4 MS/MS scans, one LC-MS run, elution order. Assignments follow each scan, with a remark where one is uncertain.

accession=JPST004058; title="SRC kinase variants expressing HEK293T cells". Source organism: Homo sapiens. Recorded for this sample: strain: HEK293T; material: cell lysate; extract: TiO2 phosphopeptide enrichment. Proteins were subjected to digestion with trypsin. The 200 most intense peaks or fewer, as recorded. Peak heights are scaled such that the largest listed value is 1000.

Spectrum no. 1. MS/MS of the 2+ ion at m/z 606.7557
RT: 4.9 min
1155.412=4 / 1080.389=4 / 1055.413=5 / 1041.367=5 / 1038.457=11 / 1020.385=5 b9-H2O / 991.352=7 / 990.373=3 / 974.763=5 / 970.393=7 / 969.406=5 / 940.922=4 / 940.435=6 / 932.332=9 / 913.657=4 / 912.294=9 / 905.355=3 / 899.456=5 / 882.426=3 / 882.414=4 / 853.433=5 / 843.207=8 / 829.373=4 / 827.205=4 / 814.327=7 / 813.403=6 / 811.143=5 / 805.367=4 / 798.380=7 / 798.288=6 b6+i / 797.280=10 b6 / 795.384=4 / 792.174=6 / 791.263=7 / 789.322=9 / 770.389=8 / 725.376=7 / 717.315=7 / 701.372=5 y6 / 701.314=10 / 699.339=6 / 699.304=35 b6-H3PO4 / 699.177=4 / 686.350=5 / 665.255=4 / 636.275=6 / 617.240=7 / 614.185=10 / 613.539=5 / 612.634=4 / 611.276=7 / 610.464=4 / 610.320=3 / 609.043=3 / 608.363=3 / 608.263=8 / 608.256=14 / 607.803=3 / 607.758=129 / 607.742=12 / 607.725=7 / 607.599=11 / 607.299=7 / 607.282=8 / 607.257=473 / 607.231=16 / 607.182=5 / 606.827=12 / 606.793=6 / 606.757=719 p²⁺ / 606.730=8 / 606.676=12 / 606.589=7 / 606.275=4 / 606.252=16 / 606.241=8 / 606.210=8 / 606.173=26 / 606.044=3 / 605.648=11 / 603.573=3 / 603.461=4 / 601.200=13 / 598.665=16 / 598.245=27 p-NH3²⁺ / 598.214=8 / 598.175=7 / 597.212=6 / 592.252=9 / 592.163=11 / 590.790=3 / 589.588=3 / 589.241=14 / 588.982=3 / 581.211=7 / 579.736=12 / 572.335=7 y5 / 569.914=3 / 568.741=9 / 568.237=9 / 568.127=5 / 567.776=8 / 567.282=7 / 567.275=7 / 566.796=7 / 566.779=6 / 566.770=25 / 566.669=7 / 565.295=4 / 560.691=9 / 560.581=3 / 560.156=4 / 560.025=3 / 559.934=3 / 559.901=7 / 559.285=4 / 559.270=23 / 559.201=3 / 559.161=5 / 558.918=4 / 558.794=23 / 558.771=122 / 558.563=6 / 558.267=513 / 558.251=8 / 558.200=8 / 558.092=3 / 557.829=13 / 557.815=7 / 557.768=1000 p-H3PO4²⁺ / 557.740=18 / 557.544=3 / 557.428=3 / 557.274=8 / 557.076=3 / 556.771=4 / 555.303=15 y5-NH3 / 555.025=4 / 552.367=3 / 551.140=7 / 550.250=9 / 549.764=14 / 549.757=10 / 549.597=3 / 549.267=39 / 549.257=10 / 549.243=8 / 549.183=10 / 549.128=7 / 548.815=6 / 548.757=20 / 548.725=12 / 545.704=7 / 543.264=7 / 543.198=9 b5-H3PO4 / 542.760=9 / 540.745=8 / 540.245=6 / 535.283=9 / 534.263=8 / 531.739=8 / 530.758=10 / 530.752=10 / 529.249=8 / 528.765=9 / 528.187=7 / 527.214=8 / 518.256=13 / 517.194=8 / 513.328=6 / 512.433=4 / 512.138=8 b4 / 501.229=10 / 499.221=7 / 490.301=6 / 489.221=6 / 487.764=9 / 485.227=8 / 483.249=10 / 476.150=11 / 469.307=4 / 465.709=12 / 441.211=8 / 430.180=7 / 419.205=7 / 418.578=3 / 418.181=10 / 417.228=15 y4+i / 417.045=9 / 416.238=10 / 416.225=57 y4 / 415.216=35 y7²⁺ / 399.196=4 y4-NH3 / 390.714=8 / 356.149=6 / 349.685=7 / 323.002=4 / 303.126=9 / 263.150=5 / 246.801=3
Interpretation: S(+79.97)ESQERPGSR 30% / SES(+79.97)QERPGSR 30%
Too few site-determining ions to place the modification firmly.

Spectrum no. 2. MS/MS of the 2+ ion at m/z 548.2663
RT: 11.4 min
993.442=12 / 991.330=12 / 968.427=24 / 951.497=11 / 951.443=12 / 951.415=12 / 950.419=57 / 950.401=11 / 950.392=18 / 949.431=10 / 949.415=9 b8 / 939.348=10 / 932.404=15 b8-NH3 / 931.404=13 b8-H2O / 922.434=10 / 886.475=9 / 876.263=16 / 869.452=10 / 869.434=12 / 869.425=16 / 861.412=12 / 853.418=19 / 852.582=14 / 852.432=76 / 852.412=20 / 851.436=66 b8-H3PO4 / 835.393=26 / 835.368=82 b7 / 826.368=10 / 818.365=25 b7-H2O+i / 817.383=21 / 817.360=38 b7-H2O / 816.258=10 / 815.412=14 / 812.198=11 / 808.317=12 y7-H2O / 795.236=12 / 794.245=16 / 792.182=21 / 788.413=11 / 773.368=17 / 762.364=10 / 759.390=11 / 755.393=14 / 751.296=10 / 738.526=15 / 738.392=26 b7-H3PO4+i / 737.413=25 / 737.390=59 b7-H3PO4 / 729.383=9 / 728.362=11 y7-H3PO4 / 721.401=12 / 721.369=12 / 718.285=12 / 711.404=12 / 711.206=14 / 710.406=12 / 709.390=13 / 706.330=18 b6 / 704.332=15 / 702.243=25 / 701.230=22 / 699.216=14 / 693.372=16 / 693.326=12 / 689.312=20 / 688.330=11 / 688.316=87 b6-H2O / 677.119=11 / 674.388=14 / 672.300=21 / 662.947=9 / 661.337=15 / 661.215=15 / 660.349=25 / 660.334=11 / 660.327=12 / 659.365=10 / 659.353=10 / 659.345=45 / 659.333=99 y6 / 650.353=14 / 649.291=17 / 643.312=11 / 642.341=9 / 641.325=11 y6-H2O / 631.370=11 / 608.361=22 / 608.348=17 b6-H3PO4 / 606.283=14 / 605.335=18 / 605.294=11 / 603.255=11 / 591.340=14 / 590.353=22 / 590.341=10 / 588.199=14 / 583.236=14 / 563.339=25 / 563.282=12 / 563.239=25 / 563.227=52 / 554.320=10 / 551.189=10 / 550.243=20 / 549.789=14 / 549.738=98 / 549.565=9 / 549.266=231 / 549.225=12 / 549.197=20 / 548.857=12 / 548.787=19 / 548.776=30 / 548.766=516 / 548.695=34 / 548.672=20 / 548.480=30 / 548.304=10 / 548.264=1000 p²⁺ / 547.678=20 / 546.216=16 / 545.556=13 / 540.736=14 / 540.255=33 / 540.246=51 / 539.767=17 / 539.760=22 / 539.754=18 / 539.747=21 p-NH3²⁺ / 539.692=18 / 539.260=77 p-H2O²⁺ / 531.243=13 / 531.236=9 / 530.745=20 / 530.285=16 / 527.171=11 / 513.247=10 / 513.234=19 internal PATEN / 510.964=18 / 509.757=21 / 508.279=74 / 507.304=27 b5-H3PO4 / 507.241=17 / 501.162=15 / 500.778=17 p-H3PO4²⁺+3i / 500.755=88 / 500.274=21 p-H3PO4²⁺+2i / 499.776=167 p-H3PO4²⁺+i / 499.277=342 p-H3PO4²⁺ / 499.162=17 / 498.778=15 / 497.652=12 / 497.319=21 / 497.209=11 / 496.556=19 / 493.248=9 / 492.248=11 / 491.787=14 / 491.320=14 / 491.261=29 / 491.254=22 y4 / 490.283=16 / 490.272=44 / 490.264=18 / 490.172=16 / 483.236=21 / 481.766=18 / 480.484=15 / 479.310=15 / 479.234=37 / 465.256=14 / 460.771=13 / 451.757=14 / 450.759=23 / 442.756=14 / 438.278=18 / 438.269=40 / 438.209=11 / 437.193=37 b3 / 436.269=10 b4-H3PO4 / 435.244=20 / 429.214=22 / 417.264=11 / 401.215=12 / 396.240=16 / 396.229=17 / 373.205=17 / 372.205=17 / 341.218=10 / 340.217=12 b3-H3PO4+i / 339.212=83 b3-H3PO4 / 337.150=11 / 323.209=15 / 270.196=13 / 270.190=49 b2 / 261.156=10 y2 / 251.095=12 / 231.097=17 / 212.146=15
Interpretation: RLS(+79.97)PATENK 99%

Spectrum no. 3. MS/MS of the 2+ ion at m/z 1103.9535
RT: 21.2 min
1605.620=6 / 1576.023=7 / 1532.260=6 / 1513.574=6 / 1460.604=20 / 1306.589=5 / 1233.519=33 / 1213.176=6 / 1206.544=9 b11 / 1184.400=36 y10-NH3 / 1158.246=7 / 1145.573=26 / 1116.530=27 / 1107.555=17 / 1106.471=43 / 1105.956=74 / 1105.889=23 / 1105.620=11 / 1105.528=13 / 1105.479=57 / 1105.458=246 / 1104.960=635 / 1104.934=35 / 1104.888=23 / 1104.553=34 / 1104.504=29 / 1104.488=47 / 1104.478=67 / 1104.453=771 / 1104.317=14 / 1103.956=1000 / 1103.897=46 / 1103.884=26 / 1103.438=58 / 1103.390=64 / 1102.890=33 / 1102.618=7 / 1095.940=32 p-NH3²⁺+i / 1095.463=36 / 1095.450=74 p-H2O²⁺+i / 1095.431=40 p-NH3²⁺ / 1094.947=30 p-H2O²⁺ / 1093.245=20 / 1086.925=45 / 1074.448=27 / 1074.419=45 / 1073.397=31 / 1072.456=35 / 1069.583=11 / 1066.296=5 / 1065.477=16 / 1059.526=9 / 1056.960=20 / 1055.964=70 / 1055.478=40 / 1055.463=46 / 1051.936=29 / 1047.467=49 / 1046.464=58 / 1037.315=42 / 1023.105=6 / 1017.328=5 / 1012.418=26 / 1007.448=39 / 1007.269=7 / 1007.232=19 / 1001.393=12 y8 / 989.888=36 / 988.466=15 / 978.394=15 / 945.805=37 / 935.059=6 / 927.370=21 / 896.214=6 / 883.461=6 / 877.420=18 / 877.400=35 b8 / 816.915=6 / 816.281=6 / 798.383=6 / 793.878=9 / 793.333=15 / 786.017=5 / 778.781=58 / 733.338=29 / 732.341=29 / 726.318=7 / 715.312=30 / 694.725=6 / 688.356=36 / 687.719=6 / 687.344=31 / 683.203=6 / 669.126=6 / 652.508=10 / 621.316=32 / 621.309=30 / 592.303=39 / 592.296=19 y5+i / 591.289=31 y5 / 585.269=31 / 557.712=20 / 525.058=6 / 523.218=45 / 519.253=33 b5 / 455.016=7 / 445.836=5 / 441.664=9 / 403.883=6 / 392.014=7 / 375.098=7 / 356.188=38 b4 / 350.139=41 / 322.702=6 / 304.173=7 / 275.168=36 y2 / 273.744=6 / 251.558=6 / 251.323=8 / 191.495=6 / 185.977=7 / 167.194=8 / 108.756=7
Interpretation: NVAAYTEQEEADS(+79.97)QGC(+57.02)VQK 85%

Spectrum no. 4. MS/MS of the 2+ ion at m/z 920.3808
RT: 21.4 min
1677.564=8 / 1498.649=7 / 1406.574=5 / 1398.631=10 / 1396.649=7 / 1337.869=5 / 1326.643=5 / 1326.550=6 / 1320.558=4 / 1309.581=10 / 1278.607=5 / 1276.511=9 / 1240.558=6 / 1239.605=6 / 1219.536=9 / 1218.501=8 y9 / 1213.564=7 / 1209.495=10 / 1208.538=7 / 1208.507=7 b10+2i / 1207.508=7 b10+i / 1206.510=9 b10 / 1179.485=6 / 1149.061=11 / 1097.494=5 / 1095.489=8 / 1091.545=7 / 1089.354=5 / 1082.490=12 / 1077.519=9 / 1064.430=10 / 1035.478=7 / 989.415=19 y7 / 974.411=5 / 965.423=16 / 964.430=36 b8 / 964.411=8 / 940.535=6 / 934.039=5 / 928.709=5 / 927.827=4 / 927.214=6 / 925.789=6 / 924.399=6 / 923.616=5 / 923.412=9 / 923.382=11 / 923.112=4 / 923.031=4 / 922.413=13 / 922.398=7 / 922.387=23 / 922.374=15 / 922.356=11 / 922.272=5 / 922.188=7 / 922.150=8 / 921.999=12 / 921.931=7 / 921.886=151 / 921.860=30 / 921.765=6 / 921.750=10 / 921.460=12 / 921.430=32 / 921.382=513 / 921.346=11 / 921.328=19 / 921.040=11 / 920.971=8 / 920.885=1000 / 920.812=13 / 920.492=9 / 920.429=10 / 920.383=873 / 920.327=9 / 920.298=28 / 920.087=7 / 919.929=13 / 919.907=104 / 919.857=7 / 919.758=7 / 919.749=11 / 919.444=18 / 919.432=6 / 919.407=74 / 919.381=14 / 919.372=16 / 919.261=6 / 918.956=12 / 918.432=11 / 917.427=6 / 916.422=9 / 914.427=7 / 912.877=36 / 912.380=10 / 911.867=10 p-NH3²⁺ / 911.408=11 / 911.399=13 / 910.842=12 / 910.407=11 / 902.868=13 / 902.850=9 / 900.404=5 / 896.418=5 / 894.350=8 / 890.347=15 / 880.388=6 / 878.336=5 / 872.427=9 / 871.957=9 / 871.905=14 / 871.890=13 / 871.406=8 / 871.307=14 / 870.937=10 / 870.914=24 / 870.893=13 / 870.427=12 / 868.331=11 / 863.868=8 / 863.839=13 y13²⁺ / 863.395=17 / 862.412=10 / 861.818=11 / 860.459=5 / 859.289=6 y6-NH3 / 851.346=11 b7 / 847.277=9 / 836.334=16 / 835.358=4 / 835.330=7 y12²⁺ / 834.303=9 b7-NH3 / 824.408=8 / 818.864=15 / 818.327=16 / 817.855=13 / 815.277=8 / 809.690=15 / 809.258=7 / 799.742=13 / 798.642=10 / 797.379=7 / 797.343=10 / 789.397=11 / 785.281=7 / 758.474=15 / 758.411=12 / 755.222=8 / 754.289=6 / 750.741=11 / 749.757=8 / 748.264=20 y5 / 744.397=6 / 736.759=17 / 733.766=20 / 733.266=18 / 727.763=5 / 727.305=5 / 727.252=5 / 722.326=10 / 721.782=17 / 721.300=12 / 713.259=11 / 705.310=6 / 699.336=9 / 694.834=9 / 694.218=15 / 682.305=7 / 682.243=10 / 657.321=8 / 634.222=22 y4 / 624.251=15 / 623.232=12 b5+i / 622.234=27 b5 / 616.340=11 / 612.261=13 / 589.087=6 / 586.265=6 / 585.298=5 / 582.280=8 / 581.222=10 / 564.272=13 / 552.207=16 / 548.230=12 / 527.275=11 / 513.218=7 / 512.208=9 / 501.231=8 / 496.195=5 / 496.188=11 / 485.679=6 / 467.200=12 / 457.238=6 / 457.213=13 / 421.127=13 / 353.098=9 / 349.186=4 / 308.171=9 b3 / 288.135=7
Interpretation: LGHY(+79.97)ATQLQNTY(+79.97)DR 99%